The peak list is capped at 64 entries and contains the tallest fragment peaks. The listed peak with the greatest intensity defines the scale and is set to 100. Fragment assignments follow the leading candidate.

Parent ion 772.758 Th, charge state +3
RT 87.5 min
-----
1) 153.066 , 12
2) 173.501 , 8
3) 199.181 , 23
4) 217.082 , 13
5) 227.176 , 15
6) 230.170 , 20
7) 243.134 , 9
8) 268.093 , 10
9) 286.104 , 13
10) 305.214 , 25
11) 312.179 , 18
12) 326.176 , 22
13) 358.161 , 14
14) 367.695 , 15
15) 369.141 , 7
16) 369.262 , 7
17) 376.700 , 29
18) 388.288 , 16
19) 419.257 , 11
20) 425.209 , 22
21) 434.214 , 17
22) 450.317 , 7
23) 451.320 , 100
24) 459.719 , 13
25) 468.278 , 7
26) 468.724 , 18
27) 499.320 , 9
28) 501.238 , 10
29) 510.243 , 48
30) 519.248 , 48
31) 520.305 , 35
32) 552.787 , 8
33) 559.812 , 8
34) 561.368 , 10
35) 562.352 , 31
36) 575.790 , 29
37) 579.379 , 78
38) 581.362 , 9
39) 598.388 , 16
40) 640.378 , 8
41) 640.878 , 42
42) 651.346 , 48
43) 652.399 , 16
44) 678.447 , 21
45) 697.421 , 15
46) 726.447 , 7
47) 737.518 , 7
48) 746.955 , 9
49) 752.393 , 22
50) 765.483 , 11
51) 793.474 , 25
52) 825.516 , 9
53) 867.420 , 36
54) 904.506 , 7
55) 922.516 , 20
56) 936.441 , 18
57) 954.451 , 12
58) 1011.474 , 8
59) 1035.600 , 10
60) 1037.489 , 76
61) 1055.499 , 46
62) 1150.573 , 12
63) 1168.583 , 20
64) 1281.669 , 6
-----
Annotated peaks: 451.320 is y1 | 579.379 is y2 | 678.447 is y3 | 793.474 is y4 | 922.516 is y5 | 1035.600 is y6 | 419.257 is b1 | 520.305 is b2 | 651.346 is b3 | 752.393 is b4 | 867.420 is b5 | 954.451 is b6 | 1055.499 is b7 | 1168.583 is b8 | 1281.669 is b9 | 561.368 is y2-H2O | 562.352 is y2-NH3 | 904.506 is y5-H2O | 936.441 is b6-H2O | 1037.489 is b7-H2O | 1150.573 is b8-H2O | 199.181 is internal-IL-CO | 217.082 is internal-TD | 227.176 is internal-IL | 243.134 is internal-LE | 358.161 is internal-LED | 305.214 is cleaved tag
Likeliest peptide: [+304.2071]-NTMTDSTILLEDVQK[+304.2071] (99%)
Modified residues: a TMTpro tag on the N-terminus and a TMTpro tag on K15 | Bond coverage: 14 of 14 | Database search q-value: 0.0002 | Protein: Unconventional myosin-Va (Myo5a, Q9QYF3) | Position in protein: 1287-1301 | Observed mass: 2315.252 Da

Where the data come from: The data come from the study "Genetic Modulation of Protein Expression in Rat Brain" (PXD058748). Source species: Rattus norvegicus. Experimental condition: material: whole brain. Proteolysis was carried out with trypsin. Instrument used: Orbitrap Fusion. Fragmentation used: HCD.